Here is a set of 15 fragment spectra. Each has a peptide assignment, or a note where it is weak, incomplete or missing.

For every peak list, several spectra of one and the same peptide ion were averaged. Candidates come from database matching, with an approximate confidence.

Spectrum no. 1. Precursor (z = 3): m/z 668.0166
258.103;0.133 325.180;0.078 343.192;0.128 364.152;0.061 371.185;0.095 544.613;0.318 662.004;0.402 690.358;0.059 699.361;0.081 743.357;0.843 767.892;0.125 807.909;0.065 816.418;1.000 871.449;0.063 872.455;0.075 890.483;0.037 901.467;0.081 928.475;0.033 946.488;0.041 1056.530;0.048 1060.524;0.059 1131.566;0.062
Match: EAGIPHEVLNAKPENVER - 99%
Fragment matches: 258.103 is b3 | 343.192 is a4 | 364.152 is int PHE | 371.185 is b4 | 662.004 is precursor-H2O+++ | 690.358 is y12-H2O++ | 699.361 is y12++ | 743.357 is y6 | 767.892 is y13++ | 807.909 is y14-NH3++ | 816.418 is y14++ | 871.449 is y7 | 901.467 is y16++ | 928.475 is b9-H2O | 946.488 is b9 | 1056.530 is y9 | 1060.524 is b10 | 1131.566 is b11

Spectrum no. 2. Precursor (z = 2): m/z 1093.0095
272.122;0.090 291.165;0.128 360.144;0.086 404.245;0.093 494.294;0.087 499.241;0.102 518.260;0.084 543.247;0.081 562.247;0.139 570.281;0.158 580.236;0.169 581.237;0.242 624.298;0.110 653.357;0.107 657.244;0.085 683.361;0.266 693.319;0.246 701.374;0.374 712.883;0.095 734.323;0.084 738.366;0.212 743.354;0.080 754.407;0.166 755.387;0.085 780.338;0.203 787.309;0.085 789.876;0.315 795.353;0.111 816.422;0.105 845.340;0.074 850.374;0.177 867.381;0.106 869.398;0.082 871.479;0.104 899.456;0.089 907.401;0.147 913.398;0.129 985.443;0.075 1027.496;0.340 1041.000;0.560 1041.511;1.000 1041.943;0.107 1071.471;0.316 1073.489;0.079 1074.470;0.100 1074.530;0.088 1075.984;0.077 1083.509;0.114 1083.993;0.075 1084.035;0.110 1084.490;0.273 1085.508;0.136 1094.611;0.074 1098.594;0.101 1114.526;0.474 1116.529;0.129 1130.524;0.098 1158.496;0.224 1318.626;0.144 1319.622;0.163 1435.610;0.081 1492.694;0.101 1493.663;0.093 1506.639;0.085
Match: FETAMISSGFSPDNPAELSGK - 90%
Fragment matches: 291.165 is y3 | 404.245 is y4 | 580.236 is b5 | 683.361 is y7-H2O | 693.319 is b6 | 701.374 is y7 | 780.338 is b7 | 867.381 is b8 | 1027.496 is y10 | 1071.471 is b10 | 1083.993 is precursor-H2O++ | 1084.490 is precursor-NH3++ | 1114.526 is y11 | 1158.496 is b11 | 1318.626 is y13 | 1319.622 is y13 13C | 1492.694 is y15

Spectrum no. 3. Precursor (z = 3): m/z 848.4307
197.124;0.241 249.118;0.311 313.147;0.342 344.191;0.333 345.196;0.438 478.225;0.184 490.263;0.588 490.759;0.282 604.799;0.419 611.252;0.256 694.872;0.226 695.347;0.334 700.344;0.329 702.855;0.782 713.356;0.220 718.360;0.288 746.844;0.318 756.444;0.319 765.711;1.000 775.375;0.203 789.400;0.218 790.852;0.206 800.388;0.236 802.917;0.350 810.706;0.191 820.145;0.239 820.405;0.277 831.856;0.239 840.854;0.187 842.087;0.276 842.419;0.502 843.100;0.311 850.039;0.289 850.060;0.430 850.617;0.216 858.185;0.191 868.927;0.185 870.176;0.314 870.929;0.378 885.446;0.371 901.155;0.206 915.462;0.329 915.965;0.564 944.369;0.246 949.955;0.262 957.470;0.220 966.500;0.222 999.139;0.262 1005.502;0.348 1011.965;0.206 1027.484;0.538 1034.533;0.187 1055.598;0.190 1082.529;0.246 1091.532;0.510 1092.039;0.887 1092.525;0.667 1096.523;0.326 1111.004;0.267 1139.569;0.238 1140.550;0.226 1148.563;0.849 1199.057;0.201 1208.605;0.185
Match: FTLN(deam)GLEYSLPVNN(deam)GPNSLHGGLK - 75%; else FTLN(deam)GLEYSLPVN(deam)NGPNSLHGGLK - 10%; else FTLN(deam)GLEYSLPVNNGPN(deam)SLHGGLK - 5%
Fragment matches (first sequence): 249.118 is b2 | 344.191 is b3-H2O | 490.263 is y10++ | 490.759 is y10++ 13C | 604.799 is y12++ | 702.855 is y14++ | 765.711 is y22+++ | 802.917 is y16++ | 842.419 is precursor-H2O+++ | 1005.502 is y19++ | 1082.529 is y21-H2O++ | 1091.532 is y21++ | 1092.039 is y21++ 13C | 1092.525 is y21++ 13C2 | 1139.569 is b10 | 1199.057 is b23++ | 1208.605 is y12

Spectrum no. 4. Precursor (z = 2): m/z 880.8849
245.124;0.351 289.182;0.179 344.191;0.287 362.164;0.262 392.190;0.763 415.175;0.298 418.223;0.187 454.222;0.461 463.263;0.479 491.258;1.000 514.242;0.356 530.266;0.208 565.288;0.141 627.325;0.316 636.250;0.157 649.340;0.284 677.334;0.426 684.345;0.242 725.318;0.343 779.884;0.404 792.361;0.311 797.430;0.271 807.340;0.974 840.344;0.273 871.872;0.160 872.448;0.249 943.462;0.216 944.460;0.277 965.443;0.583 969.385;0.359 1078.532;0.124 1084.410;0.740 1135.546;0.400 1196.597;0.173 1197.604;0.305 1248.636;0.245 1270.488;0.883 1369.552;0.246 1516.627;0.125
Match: FPFVWDEDC(cam)FEAAK - 99%
Fragment matches: 245.124 is b2 | 289.182 is y3 | 344.191 is int PFV | 392.190 is b3 | 418.223 is y4 | 463.263 is a4 | 491.258 is b4 | 530.266 is int PFVW | 565.288 is y5 | 649.340 is a5 | 677.334 is b5 | 725.318 is y6 | 792.361 is b6 | 807.340 is y13++ | 840.344 is y7 | 871.872 is precursor-H2O++ | 969.385 is y8 | 1084.410 is y9 | 1270.488 is y10 | 1369.552 is y11 | 1516.627 is y12

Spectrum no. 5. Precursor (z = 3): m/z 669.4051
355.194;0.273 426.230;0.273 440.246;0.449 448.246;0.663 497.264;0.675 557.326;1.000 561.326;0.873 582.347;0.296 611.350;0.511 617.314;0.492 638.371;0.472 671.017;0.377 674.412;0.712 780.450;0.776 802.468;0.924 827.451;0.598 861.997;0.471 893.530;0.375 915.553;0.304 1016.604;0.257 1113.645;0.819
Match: GILPSAVAAIPTLQILSVSR - 99%
Fragment matches: 355.194 is int PSAV | 426.230 is int PSAVA | 440.246 is int PTLQ | 448.246 is y4 | 497.264 is int PSAVAA | 557.326 is y10++ | 561.326 is y5 | 638.371 is b7 | 674.412 is y6 | 780.450 is b9 | 802.468 is y7 | 861.997 is y17++ | 893.530 is b10 | 915.553 is y8 | 1016.604 is y9 | 1113.645 is y10

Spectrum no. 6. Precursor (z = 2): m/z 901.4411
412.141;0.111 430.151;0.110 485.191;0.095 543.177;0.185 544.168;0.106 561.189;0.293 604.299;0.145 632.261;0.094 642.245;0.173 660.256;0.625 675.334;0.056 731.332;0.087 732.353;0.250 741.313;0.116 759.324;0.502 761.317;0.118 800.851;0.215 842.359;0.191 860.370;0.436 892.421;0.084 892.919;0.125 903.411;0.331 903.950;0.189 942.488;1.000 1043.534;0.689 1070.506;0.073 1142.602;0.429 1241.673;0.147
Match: EGDQMVVTPLGAGSEVGR - 90%
Fragment matches: 412.141 is b4-H2O | 430.151 is b4 | 543.177 is b5-H2O | 544.168 is b5-NH3 | 561.189 is b5 | 604.299 is y6 | 632.261 is a6 | 642.245 is b6-H2O | 660.256 is b6 | 675.334 is y7 | 731.332 is a7 | 732.353 is y8 | 741.313 is b7-H2O | 759.324 is b7 | 842.359 is b8-H2O | 860.370 is b8 | 892.421 is precursor-H2O++ | 892.919 is precursor-NH3++ | 942.488 is y10 | 1043.534 is y11 | 1070.506 is b10 | 1142.602 is y12 | 1241.673 is y13

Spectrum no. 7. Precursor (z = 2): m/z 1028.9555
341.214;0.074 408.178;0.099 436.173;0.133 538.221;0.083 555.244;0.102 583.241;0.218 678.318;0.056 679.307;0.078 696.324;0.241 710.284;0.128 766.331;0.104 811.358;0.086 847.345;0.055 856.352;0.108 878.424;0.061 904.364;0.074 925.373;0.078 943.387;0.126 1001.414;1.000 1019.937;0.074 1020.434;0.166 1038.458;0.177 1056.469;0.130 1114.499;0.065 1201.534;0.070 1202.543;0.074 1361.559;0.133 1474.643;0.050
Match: GTNYFIC(cam)SIPGHC(cam)QSGMK - 99%
Fragment matches: 408.178 is a4 | 436.173 is b4 | 555.244 is a5 | 583.241 is b5 | 678.318 is b6-H2O | 679.307 is b6-NH3 | 696.324 is b6 | 710.284 is y6 | 811.358 is y14++ | 847.345 is y7 | 856.352 is b7 | 904.364 is y8 | 925.373 is b8-H2O | 943.387 is b8 | 1001.414 is y9 | 1019.937 is precursor-H2O++ | 1020.434 is precursor-NH3++ | 1038.458 is b9-H2O | 1056.469 is b9 | 1114.499 is y10 | 1201.534 is y11 | 1202.543 is y11 13C | 1361.559 is y12 | 1474.643 is y13

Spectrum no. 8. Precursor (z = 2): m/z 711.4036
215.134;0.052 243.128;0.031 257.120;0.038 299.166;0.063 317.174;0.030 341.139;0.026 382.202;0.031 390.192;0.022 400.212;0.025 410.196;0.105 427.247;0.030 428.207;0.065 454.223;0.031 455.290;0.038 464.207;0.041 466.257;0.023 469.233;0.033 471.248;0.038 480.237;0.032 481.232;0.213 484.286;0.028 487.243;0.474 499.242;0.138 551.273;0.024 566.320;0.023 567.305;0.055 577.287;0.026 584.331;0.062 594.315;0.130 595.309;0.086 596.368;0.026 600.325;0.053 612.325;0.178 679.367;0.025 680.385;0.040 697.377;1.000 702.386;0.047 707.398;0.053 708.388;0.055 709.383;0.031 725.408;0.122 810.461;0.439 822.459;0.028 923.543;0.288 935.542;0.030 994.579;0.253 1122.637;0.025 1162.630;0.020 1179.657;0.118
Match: EIGQALLPLPGDAK - 99%
Fragment matches: 215.134 is a2 | 243.128 is b2 | 257.120 is int GQA | 299.166 is int IGQ | 341.139 is int PGDA | 390.192 is y4 | 400.212 is a4 | 410.196 is b4-H2O | 428.207 is b4 | 469.233 is y5-H2O | 471.248 is a5 | 480.237 is int PLPGD | 481.232 is b5-H2O | 487.243 is y5 | 499.242 is b5 | 551.273 is int PLPGDA | 584.331 is a6 | 594.315 is b6-H2O | 595.309 is b6-H2O 13C | 600.325 is y6 | 612.325 is b6 | 679.367 is y7-H2O | 697.377 is y7 | 702.386 is precursor-H2O++ | 707.398 is b7-H2O | 708.388 is b7-NH3 | 709.383 is b7-NH3 13C | 725.408 is b7 | 810.461 is y8 | 822.459 is b8 | 923.543 is y9 | 935.542 is b9 | 994.579 is y10 | 1122.637 is y11 | 1162.630 is y12-NH3 | 1179.657 is y12

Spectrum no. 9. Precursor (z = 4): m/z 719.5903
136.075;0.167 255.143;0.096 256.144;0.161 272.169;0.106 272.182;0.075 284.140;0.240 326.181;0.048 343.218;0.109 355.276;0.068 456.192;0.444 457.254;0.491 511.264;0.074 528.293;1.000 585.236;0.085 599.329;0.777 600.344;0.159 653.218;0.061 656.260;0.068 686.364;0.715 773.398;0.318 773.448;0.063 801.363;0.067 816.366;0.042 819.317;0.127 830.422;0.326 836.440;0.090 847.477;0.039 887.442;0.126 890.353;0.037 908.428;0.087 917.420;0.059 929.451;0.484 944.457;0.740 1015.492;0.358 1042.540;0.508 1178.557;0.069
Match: GDNQSWKILPWGDEAYAGGGSSAANAPR - 99%
Fragment matches: 136.075 is imm Y | 255.143 is y2-NH3 | 256.144 is int PW-CO | 272.169 is y2 | 284.140 is int PW | 326.181 is y3-NH3 | 343.218 is y3 | 355.276 is int KIL | 456.192 is int PWGD | 457.254 is y4 | 511.264 is y5-NH3 | 528.293 is y5 | 585.236 is int PWGDE | 599.329 is y6 | 686.364 is y7 | 773.398 is y8 | 816.366 is b7 | 830.422 is y9 | 887.442 is y10 | 908.428 is y19-H2O++ | 917.420 is y19++ | 929.451 is b8 | 944.457 is y11 | 1015.492 is y12 | 1042.540 is b9 | 1178.557 is y13

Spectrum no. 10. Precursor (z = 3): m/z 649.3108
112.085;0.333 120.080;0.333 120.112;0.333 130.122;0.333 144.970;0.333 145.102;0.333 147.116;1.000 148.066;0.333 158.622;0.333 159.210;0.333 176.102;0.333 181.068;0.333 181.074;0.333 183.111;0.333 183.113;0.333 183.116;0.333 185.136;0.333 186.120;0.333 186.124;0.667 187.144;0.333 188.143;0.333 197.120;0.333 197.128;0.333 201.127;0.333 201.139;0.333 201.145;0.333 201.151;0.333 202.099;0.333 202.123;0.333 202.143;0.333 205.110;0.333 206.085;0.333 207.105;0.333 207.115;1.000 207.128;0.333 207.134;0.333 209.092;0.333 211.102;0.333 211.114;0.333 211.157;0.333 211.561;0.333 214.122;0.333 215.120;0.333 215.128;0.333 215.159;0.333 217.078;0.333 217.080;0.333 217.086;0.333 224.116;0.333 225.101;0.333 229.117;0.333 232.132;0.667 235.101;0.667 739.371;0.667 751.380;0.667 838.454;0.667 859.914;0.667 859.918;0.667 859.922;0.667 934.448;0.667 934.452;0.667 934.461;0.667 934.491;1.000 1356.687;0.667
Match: EVTDEEYSKFYHSLAK - 60%
Fragment matches: 120.080 is imm F | 147.116 is y1 | 201.127 is a2 | 211.102 is b2-H2O | 229.117 is b2 | 751.380 is y12++

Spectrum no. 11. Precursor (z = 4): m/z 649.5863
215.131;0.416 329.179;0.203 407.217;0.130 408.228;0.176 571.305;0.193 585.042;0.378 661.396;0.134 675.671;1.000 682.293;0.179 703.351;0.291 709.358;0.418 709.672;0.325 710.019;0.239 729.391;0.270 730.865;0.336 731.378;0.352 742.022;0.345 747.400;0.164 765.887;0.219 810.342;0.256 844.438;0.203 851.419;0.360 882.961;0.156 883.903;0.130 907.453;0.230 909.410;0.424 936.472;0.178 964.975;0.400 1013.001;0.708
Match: EILNTPGGLGDDRPFHSLMGDLIK - 60%
Fragment matches: 215.131 is a2 | 329.179 is int LNT | 571.305 is b5 | 675.671 is y19+++ | 703.351 is b20+++ | 709.358 is y20+++ | 747.400 is y21+++ | 851.419 is b16-H2O++ | 907.453 is y16++ | 1013.001 is y19++

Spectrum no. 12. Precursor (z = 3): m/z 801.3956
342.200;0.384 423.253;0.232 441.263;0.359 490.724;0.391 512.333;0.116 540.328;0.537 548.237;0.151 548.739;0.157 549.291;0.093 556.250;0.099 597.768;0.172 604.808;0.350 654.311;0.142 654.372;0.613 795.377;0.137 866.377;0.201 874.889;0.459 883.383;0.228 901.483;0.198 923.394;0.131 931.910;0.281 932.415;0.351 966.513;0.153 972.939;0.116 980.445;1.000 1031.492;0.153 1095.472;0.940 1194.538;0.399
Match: EVLVVNPSGANQVDPDYLESEK - 90%
Fragment matches: 342.200 is b3 | 423.253 is b4-H2O | 441.263 is b4 | 490.724 is y8++ | 512.333 is a5 | 540.328 is b5 | 548.237 is y9++ | 548.739 is y9++ 13C | 597.768 is y10++ | 654.372 is b6 | 795.377 is precursor-H2O+++ | 866.377 is y7-NH3 | 874.889 is y16++ | 883.383 is y7 | 923.394 is y17-NH3++ | 931.910 is y17++ | 932.415 is y17++ 13C | 966.513 is b10 | 972.939 is y18-NH3++ | 980.445 is y8 | 1095.472 is y9 | 1194.538 is y10

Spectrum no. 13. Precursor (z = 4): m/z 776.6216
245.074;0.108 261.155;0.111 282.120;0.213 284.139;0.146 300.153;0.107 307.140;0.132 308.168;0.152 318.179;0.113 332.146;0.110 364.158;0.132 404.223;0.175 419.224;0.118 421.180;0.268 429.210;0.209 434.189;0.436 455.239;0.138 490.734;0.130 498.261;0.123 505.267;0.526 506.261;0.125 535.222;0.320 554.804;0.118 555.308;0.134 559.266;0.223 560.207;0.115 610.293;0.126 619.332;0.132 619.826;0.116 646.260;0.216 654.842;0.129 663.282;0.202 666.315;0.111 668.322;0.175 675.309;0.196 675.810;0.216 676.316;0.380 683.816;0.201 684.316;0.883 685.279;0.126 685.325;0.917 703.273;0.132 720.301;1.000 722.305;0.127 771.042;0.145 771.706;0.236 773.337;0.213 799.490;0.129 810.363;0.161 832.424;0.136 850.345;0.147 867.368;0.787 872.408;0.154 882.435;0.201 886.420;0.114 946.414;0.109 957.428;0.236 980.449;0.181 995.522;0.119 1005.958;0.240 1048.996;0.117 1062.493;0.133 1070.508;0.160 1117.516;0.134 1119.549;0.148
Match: FGITTSQIC(cam)MVGDRLDTDILFGQNGGC(cam)K - 90%
Fragment matches: 307.140 is y2 | 318.179 is b3 | 332.146 is y6++ | 364.158 is y3 | 419.224 is b4 | 421.180 is y4 | 434.189 is y8++ | 490.734 is y9++ | 535.222 is y5 | 646.260 is y6-NH3 | 663.282 is y6 | 703.273 is y7-NH3 | 720.301 is y7 | 850.345 is y8-NH3 | 867.368 is y8 | 980.449 is y9 | 1005.958 is b18++ | 1062.493 is b19++

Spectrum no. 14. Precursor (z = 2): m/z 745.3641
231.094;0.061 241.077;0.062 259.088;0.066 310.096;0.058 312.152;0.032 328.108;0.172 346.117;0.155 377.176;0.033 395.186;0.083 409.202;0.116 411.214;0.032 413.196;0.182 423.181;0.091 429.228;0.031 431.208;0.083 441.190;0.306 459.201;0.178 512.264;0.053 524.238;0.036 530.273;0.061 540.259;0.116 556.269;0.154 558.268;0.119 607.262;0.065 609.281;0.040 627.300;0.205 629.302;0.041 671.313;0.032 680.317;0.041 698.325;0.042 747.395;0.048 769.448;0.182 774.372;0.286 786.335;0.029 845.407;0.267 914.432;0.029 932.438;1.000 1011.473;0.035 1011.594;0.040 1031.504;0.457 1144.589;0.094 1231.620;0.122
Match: EESLVSAFAFFDK - 99%
Fragment matches: 231.094 is a2 | 241.077 is b2-H2O | 259.088 is b2 | 328.108 is b3-H2O | 346.117 is b3 | 377.176 is int SAFA | 409.202 is y3 | 429.228 is int ESLV | 431.208 is a4 | 441.190 is b4-H2O | 459.201 is b4 | 530.273 is a5 | 540.259 is b5-H2O | 556.269 is y4 | 558.268 is b5 | 627.300 is y5 | 698.325 is b7-H2O | 774.372 is y6 | 845.407 is y7 | 914.432 is y8-H2O | 932.438 is y8 | 1031.504 is y9 | 1144.589 is y10 | 1231.620 is y11

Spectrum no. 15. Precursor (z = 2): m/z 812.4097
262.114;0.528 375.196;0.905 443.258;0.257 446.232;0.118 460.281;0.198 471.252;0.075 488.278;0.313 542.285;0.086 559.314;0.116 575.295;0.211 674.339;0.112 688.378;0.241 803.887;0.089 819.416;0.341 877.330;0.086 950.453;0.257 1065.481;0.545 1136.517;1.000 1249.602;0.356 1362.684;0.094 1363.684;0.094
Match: FNLIADMMLDEAIK - 99%
Fragment matches: 262.114 is b2 | 375.196 is b3 | 460.281 is a4 | 471.252 is b4-NH3 | 488.278 is b4 | 542.285 is b5-NH3 | 559.314 is b5 | 575.295 is y5 | 674.339 is b6 | 688.378 is y6 | 803.887 is precursor-NH3++ | 819.416 is y7 | 950.453 is y8 | 1065.481 is y9 | 1136.517 is y10 | 1249.602 is y11 | 1362.684 is y12 | 1363.684 is y12 13C

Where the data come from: The sample was obtained from Zea mays. How were the ions fragmented? By CID.